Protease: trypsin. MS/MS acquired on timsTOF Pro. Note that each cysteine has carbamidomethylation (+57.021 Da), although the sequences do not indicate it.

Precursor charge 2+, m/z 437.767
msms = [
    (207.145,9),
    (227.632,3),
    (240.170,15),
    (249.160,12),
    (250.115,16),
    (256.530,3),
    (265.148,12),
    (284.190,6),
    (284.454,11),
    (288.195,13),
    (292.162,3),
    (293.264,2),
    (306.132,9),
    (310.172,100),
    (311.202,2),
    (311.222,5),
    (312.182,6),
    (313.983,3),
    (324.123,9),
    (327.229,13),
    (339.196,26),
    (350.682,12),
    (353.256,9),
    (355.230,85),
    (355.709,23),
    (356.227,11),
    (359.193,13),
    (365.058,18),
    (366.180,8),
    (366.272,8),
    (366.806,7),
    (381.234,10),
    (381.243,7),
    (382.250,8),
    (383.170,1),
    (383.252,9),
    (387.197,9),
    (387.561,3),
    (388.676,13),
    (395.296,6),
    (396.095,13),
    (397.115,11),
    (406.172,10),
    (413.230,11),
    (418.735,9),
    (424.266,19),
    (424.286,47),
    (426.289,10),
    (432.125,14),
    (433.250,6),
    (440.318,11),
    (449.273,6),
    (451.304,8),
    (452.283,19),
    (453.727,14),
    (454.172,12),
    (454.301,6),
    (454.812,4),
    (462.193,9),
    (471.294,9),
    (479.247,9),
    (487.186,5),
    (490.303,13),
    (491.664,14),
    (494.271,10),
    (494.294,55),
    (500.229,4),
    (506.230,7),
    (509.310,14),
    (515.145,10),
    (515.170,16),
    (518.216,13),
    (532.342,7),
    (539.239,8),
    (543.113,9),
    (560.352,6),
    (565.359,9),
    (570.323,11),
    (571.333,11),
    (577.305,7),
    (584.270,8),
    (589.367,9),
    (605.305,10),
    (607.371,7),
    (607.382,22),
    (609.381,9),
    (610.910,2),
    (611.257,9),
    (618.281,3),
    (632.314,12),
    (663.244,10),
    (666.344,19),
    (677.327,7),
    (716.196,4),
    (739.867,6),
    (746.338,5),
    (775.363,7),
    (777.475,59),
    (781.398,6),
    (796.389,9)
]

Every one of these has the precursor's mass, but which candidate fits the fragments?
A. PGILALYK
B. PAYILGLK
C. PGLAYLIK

A: PGILALYK. Matched ions (b and y): 6 for A, 1 for B and 3 for C.

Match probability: 98%
Peak labels:
| m/z | ion |
|---|---|
| 310.172 | y2 |
| 494.294 | y4 |
| 607.382 | y5 |
| 777.475 | y7 |
| 381.243 | b4 |
| 452.283 | b5 |
| 565.359 | b6 |
| 292.162 | y2-18 |
| 240.170 | a3 |
| 424.286 | a5 |
| 355.230 | internal-GILA |